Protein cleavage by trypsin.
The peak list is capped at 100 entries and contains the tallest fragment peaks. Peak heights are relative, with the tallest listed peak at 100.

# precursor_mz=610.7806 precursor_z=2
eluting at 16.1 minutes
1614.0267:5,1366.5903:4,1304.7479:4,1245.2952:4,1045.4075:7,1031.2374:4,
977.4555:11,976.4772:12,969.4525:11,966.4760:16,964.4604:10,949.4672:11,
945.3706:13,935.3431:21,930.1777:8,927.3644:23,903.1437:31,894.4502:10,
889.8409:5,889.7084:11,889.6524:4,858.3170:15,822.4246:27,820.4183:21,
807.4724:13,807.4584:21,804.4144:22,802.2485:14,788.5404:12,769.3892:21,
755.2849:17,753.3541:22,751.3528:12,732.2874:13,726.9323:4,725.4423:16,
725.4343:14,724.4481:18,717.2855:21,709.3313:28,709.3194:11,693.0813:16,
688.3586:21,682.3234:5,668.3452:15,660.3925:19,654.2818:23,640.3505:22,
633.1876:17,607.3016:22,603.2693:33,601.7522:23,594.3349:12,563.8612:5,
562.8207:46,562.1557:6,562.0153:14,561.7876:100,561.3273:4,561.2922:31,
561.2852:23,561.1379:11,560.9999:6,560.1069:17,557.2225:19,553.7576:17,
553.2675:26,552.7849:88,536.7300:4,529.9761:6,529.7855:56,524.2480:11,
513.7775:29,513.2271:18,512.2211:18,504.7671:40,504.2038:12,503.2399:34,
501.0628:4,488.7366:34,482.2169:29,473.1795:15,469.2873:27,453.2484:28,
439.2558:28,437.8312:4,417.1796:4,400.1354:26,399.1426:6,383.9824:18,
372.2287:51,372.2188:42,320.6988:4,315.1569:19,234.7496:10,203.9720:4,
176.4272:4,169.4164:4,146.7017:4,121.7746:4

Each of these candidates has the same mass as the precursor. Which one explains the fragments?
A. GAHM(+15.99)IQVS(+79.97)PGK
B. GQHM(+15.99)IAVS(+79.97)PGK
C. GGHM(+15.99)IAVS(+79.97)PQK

Option: C; peptide: GGHM(+15.99)IAVS(+79.97)PQK. b and y ions matched: 0 for A, 0 for B and 8 for C.

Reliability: high, 99%
Annotated peaks: 372.2287: y3, 399.1426: b4, 488.7366: b10-98^2, 504.7671: y9-98^2, 512.2211: b5, 553.7576: y9^2, 561.7876: parent-98^2, 682.3234: b7, 709.3313: y6, 724.4481: y7-98, 751.3528: b8-98, 804.4144: y7-18, 822.4246: y7, 969.4525: y8, 976.4772: b10-98